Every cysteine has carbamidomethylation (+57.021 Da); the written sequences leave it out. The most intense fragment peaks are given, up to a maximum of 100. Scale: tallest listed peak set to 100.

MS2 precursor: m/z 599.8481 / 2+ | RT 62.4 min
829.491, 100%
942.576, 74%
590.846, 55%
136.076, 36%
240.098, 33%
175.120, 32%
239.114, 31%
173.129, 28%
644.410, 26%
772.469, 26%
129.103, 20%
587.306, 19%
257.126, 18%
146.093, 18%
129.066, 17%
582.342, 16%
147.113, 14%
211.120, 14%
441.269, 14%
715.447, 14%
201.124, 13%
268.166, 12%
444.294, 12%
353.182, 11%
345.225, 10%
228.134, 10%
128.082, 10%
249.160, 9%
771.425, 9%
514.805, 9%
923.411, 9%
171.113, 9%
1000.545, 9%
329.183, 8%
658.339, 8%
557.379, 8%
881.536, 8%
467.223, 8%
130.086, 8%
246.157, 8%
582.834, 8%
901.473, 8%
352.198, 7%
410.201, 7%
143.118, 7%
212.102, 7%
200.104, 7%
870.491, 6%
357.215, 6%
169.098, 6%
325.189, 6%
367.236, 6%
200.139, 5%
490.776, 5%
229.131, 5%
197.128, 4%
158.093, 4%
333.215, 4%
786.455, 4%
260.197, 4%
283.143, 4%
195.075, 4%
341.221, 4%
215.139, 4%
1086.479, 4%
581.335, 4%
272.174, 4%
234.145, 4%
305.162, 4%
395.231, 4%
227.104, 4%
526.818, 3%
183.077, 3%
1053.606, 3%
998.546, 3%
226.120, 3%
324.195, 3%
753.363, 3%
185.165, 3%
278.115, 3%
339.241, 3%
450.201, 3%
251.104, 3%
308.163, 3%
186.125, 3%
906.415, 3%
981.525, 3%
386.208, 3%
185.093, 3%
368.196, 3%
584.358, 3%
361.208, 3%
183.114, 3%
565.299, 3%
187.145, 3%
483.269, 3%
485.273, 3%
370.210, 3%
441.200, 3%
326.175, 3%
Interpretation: QQLGGASLVVAR (confidence 99%)
Mods: none | Elemental formula: C51H91N17O16 | Mass error: -1.1 ppm | Share of listed intensity explained: 57% | Neutral mass: 1197.682 Da
Interpreted peaks: y9 at 829.491, y10 at 942.576, prec-H2O++ at 590.846, b2-NH3 at 240.098, y1 at 175.120, b2-H2O at 239.114, int(SL-CO) at 173.129, y6 at 644.410, y8 at 772.469, b2 at 257.126, int(GA) at 129.066, y7 at 715.447, int(SL) at 201.124, y4 at 444.294, b3-NH3 at 353.182, y3 at 345.225, int(LGG) at 228.134, int(LG) at 171.113, int(GASL) at 329.183, y5 at 557.379, b5-NH3 at 467.223, y2 at 246.157, b3-H2O at 352.198, b4-NH3 at 410.201, int(LG-CO) at 143.118, a2 at 229.131, y1-NH3 at 158.093, y11-H2O++ at 526.818, y11-NH3 at 1053.606, int(SL-H2O) at 183.114, b3 at 370.210

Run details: Sampled organism(s): Bombyx mori. Proteolysis: trypsin. Fragmentation by HCD; spectra measured on Orbitrap Exploris 480.